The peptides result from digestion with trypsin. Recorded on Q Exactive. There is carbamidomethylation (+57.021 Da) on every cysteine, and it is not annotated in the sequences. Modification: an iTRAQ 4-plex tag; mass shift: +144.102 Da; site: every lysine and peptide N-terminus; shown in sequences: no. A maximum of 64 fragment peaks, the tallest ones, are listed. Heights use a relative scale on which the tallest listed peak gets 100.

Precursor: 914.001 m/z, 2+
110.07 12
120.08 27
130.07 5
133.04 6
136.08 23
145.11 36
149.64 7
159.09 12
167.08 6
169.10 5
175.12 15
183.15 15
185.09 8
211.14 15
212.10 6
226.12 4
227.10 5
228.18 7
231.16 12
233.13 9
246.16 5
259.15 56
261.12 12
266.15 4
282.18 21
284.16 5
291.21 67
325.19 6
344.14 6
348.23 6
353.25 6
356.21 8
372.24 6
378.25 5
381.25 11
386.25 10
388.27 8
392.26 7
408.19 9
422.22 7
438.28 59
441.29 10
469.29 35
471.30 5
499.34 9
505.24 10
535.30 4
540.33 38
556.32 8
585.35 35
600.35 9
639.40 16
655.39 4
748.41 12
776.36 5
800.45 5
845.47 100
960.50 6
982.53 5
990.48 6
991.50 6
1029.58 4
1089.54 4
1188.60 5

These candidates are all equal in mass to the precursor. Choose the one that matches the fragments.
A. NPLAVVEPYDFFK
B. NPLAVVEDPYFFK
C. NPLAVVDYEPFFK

B, peptide NPLAVVEDPYFFK.

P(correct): 0.99
Matched peaks: y1 (291.21) | y2 (438.28) | y3 (585.35) | y4 (748.41) | y5 (845.47) | y6 (960.50) | y7 (1089.54) | y8 (1188.60) | b1 (259.15) | b2 (356.21) | b3 (469.29) | b4 (540.33) | b5 (639.40) | b8 (982.53) | a1 (231.16) | a3 (441.29) | int(PL-CO) (183.15) | int(PL) (211.14) | int(PY-CO) (233.13) | int(PY) (261.12) | int(PLA) (282.18) | int(VED) (344.14) | int(PLAV) (381.25) | int(PYF) (408.19) | imm(F) (120.08) | imm(Y) (136.08) | whole tag (145.11)